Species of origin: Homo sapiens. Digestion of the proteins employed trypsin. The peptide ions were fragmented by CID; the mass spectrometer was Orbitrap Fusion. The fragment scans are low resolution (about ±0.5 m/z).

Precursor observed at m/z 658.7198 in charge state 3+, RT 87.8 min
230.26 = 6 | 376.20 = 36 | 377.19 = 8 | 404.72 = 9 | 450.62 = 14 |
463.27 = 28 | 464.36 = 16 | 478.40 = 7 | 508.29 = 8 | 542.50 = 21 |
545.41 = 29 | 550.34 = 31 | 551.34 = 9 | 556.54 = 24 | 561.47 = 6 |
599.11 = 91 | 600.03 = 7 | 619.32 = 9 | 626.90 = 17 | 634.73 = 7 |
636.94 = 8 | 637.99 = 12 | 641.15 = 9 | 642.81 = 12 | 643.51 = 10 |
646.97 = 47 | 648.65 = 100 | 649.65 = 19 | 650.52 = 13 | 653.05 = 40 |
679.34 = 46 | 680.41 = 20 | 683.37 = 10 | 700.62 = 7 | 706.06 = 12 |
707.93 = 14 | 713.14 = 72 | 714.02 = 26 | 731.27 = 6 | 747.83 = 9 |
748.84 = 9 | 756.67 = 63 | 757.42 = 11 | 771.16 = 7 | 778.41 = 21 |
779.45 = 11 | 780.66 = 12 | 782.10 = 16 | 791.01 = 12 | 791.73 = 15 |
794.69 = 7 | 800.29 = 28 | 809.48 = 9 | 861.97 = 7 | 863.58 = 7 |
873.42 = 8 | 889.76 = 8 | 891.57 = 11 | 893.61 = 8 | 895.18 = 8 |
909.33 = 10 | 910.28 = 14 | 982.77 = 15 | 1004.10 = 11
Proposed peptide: K(tmt)HEALFQLVESSK(tmt)
Reliability: 50%
Also possible: (tmt)-KHEALFQLVESSK(tmt) (45%)
Too few site-determining ions to place the modification firmly.
Taxon: Homo sapiens; Neutral mass: 1973.138 Da
Matched peaks under the best match:
230.26 = 6 n/a | 376.20 = 36 y1 | 377.19 = 8 y1 isotope | 404.72 = 9 b5++ | 450.62 = 14 n/a |
463.27 = 28 y2 | 464.36 = 16 n/a | 478.40 = 7 n/a | 508.29 = 8 n/a | 542.50 = 21 b7++ |
545.41 = 29 n/a | 550.34 = 31 y3 | 551.34 = 9 y3 isotope | 556.54 = 24 n/a | 561.47 = 6 n/a |
599.11 = 91 b8++ | 600.03 = 7 n/a | 619.32 = 9 n/a | 626.90 = 17 n/a | 634.73 = 7 n/a |
636.94 = 8 n/a | 637.99 = 12 n/a | 641.15 = 9 n/a | 642.81 = 12 n/a | 643.51 = 10 n/a |
646.97 = 47 n/a | 648.65 = 100 b9++ | 649.65 = 19 n/a | 650.52 = 13 n/a | 653.05 = 40 parent-H2O+++ |
679.34 = 46 y4 | 680.41 = 20 y4 isotope | 683.37 = 10 n/a | 700.62 = 7 n/a | 706.06 = 12 n/a |
707.93 = 14 n/a | 713.14 = 72 b10++ | 714.02 = 26 n/a | 731.27 = 6 n/a | 747.83 = 9 n/a |
748.84 = 9 n/a | 756.67 = 63 b11++ | 757.42 = 11 n/a | 771.16 = 7 n/a | 778.41 = 21 y5 |
779.45 = 11 y5 isotope | 780.66 = 12 n/a | 782.10 = 16 n/a | 791.01 = 12 b12-H2O++ | 791.73 = 15 n/a |
794.69 = 7 n/a | 800.29 = 28 n/a | 809.48 = 9 n/a | 861.97 = 7 n/a | 863.58 = 7 n/a |
873.42 = 8 y6-H2O | 889.76 = 8 n/a | 891.57 = 11 y6 | 893.61 = 8 n/a | 895.18 = 8 n/a |
909.33 = 10 n/a | 910.28 = 14 n/a | 982.77 = 15 n/a | 1004.10 = 11 n/a